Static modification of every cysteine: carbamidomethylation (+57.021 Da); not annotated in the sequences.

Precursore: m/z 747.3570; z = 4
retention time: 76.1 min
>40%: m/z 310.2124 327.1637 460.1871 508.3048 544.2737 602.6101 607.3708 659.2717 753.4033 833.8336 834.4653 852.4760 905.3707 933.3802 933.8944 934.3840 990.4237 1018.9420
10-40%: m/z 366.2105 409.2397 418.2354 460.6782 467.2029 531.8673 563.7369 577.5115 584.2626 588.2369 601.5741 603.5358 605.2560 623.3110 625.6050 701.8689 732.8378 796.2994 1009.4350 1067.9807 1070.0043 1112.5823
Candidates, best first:
1. SGTVPTPLVVGLGAACEVAQQEMEYDHK - weak, 60%
2. other - weak, 40%
Measured neutral mass: 2985.399 Da
Peak labels: b8 (753.4033), y16^2+ (933.3802), int PTPLVV (607.3708), b4-H2O (327.1637), int PTPLV (508.3048), b9 (852.4760), y13^2+ (833.8336), b9-H2O (834.4653), y18-H2O^2+ (1009.4350), int PTPL (409.2397)

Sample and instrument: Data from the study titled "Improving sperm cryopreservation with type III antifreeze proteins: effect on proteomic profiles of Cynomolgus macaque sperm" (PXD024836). Digestion protease: trypsin. Mass spectrometer: timsTOF Pro.